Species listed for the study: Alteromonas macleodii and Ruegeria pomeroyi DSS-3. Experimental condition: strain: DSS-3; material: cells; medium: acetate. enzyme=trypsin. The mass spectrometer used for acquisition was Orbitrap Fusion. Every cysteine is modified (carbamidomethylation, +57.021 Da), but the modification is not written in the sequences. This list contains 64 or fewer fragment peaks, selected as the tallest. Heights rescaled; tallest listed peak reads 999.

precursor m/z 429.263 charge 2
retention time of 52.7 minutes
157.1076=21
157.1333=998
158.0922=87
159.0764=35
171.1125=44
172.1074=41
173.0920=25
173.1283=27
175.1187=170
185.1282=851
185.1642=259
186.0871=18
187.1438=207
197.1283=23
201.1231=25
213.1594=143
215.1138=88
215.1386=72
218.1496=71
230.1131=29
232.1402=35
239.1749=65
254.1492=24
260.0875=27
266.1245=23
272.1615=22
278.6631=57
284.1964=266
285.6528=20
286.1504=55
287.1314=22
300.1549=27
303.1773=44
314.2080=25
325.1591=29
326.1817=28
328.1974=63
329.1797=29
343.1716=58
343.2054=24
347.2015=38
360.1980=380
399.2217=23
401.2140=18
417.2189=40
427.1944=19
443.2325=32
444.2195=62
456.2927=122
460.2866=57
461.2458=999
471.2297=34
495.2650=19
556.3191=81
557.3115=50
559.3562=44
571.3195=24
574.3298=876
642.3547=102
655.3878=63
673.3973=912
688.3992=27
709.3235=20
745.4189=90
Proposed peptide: AIVLTGAGR
Reliability: 99%
Close rivals: none found
PTMs: none | Share of listed intensity explained: 81% | Bond coverage: 7 of 8 | Species: Ruegeria pomeroyi | Measured neutral mass: 856.511 Da
Fragment assignments:
ion	m/z
y1-H2O	157.1076
a2	157.1333
y1-NH3	158.0922
TG internal	159.0764
y1	175.1187
b2	185.1282
IV-CO internal	185.1642
GAG internal	186.0871
IV internal	213.1594
y2-NH3	215.1138
TGA internal	230.1131
y2	232.1402
LTG-H2O internal	254.1492
LTG internal	272.1615
y6-H2O++	278.6631
b3	284.1964
y3-NH3	286.1504
y3	303.1773
VLT internal	314.2080
y7-H2O++	328.1974
y4-NH3	343.1716
y4	360.1980
y5-H2O	443.2325
y5-NH3	444.2195
y5	461.2458
y6-H2O	556.3191
y6	574.3298
y7-H2O	655.3878
y7	673.3973
Looks chimeric with: TIADIPAR (2+), giving b2 215.1386, y3 343.2054, y4 456.2927, y5 571.3195, y6 642.3547